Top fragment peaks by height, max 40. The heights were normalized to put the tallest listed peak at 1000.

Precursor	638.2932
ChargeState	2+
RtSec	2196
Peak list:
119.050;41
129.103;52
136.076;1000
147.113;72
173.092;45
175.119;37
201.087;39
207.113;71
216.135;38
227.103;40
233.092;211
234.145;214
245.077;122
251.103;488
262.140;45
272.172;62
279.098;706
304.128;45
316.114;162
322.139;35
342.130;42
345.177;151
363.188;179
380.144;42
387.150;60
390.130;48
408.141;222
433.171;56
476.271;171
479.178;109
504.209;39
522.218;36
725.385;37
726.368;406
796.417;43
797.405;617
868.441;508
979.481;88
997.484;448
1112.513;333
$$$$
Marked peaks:
129.103	y1-H2O
136.076	imm Y
147.113	y1
173.092	int. EA-CO
201.087	int. EA
216.135	y2-H2O
234.145	y2
245.077	int. DE
251.103	a2
279.098	b2
304.128	int. ASY-H2O
316.114	int. DEA
322.139	int. ASY
345.177	y3-H2O
363.188	y3
380.144	a3
387.150	int. DEAA
390.130	b3-H2O
408.141	b3
476.271	y4
479.178	b4
726.368	y6
797.405	y7
868.441	y8
979.481	y9-H2O
997.484	y9
1112.513	y10
Match: YDEAASYIQ(deam)SK
ID confidence: 0.99
PTMs: deamidation on Q9
Molecular formula: C56H82N12O22
Calculated mass: 1274.5667 Da
Protein match: Guanine nucleotide-binding protein G(i) subunit alpha-2 (GNAI2, P04899)
Position in protein: 297-307
Stretches of unproven order: S6-Y7

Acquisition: Sample from Homo sapiens. Protease for the digest: trypsin. The experiment used HCD for fragmentation.